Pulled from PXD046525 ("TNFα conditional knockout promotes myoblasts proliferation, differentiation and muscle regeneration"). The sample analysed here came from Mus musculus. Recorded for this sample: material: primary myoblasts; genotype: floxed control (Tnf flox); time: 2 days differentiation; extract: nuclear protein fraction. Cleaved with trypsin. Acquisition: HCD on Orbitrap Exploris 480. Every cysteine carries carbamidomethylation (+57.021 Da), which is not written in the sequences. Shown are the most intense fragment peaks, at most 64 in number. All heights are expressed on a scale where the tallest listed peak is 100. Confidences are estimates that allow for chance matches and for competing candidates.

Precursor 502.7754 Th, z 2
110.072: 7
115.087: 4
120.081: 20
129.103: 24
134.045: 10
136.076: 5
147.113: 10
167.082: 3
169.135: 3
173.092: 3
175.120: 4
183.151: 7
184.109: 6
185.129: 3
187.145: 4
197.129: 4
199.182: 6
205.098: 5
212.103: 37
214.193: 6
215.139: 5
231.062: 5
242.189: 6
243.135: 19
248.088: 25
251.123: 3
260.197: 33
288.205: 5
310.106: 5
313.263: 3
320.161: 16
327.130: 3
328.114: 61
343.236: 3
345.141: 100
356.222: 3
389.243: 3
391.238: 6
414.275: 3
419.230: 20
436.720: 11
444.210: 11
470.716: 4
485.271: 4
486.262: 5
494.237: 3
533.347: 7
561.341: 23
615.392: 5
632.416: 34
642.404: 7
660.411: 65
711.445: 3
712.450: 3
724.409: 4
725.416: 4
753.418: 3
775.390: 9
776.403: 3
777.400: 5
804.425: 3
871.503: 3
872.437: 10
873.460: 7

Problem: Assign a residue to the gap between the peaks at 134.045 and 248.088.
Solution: Measured gap 114.043 versus residue mass 114.043: a match to asparagine (N).

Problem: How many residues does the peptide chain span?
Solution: 9 residues.

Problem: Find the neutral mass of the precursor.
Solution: Taking the proton mass 1.00728 off the m/z and then multiplying by 2 gives 1003.536 Da.

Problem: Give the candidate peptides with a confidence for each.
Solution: KITAFVPND
Reliability: confident

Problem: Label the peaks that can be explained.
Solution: 345.14 y3+, 660.41 b6+, 328.11 y3-NH3+, 212.10 int. PN, 632.42 a6+, 248.09 y2+, 561.34 b5+, 419.23 int. TAFV, 120.08 imm F, 320.16 int. TAF, 444.21 y4+, 134.05 y1+, 642.40 b6-H2O+, 533.35 a5+, 214.19 a2+, 242.19 b2+, 184.11 int. PN-CO, 231.06 y2-NH3+, 215.14 int. IT, 197.13 int. VP, 187.15 int. IT-CO, 414.28 b4+, 327.13 y3-H2O+, 871.50 b8+, 169.14 int. VP-CO, 343.24 b3+, 173.09 int. TA

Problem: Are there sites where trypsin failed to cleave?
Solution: 1: after K1.

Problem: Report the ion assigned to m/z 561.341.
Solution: At m/z 561.341 the ion is b5+, which denotes the first 5 residues (KITAF), charge 1+.

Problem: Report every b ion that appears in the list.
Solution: b2, b3, b4, b5, b6 and b8.